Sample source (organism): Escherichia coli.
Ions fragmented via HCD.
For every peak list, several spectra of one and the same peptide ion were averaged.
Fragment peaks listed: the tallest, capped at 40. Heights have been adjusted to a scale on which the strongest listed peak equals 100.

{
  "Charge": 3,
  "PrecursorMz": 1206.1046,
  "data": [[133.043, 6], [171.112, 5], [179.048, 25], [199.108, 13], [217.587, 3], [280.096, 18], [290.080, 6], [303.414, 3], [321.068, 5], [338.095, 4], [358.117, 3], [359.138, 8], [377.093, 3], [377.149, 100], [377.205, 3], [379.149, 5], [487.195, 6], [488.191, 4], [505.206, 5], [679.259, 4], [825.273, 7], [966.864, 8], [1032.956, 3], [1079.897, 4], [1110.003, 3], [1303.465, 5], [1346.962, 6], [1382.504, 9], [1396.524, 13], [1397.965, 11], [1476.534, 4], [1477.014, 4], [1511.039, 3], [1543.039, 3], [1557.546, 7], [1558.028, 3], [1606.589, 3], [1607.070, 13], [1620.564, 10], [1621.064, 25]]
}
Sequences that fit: {"TTC[+57.0215]C[+57.0215]RPSC[+57.0215]C[+57.0215]VSSC[+57.0215]C[+57.0215]RPQC[+57.0215]C[+57.0215]QSVC[+57.0215]C[+57.0215]QPTC[+57.0215]": "90%"}
PTMs: carbamidomethylation on C3, carbamidomethylation on C4, carbamidomethylation on C8, carbamidomethylation on C9, carbamidomethylation on C13, carbamidomethylation on C14, carbamidomethylation on C18, carbamidomethylation on C19, carbamidomethylation on C23, carbamidomethylation on C24 and carbamidomethylation on C28 | Chemical formula: C131H218N48O50S11 | Explained intensity: 76% | Order not shown by the fragments: T1-R5, P6-R15, P16-Q20
Labelled peaks: immonium C(cam) at 133.043 | internal PT-CO at 171.112 | y1 at 179.048 | internal PT at 199.108 | y2 at 280.096 | internal C[+57.0215]C[+57.0215] at 321.068 | y3-H2O at 359.138 | y3 at 377.149 | y4-H2O at 487.195 | y4-H2O iso1 at 488.191 | y4 at 505.206 | b5 at 679.259 | y6 at 825.273 | b15^2+ at 966.864 | b20^2+ at 1303.465 | b21^2+ at 1346.962 | b22^2+ at 1396.524 | b23^2+ at 1476.534 | b23^2+ iso1 at 1477.014 | b25^2+ at 1620.564 | b25^2+ iso1 at 1621.064